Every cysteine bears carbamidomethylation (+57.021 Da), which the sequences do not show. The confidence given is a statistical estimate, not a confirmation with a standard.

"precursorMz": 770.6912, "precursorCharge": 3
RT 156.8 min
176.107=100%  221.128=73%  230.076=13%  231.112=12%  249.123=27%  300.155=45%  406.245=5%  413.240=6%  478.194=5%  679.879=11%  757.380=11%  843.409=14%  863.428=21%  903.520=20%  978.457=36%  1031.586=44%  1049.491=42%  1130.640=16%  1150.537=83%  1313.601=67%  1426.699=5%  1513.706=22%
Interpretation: FTDNFTASLYTADNEDVMKK - 0.99
Modifications: none
Molecular formula: C101H152N24O36S
Theoretical neutral mass: 2309.0522 Da
Mass error: -0.2 ppm
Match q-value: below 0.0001
Source protein: Outer-membrane porin D (oprQ, Q88R66)
Position in protein: 211-230
Protein's organism: Pseudomonas putida
Measured neutral mass: 2309.052 Da
Order not fixed by the main ion series: F1-T2, D3-N4, T6-A7, N14-V17, M18-K20
Peak assignments:
m/z 406.245: y3
m/z 863.428: y7
m/z 978.457: y8
m/z 1049.491: y9
m/z 1150.537: y10
m/z 1313.601: y11
m/z 1426.699: y12
m/z 1513.706: y13
m/z 843.409: y15++
m/z 249.123: b2
m/z 478.194: b4
m/z 231.112: b2-H2O
m/z 221.128: a2
m/z 230.076: internal DN

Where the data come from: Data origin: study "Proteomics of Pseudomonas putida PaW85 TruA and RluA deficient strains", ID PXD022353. The specimen is from Pseudomonas putida KT2440. Experimental condition: strain: PaW85 (KT2440 isogenic); material: whole cells; genotype: truA deletion; medium: M9 glucose + casamino acids; time: mid-log phase. Digestion was done with trypsin. Mass spectrometer used: LTQ Orbitrap XL.